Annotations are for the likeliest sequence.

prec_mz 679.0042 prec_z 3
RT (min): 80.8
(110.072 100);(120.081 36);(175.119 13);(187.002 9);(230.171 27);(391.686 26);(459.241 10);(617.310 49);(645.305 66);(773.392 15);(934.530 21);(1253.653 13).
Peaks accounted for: 110.072 is immonium H, 120.081 is immonium F, 175.119 is y1, 230.171 is whole tag, 391.686 is b5^2+, 459.241 is b2, 617.310 is a4, 645.305 is b4, 934.530 is y8, 1253.653 is y11
Best hit: [+229.1629]-NDGEHFGDISFLLGER - good
PTMs: a TMT 6/10/11-plex tag on the N-terminus; Molecular formula: C87[13C]4H136N23[15N]O29; Monoisotopic mass: 2034.0010 Da; Precursor error: -5.0 ppm; Explained intensity: 94%; Backbone bonds with an ion: 5 of 15; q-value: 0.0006; From protein: Potassium/sodium hyperpolarization-activated cyclic nucleotide-gated channel 2 isoform X1 (hcnl1, A0AB32TVE4); Residues: 433-448; Taxon: Danio rerio; Precursor neutral mass: 2033.991 Da; Order not fixed by the main ion series: N1-D2, G3-E4, F6-D8, I9-E15

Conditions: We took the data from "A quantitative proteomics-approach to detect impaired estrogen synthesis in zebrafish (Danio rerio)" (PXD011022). Sample origin: Danio rerio. Experimental condition: material: testis; time: 21 days exposure. Proteolytic enzyme: trypsin. Source instrument: Q Exactive.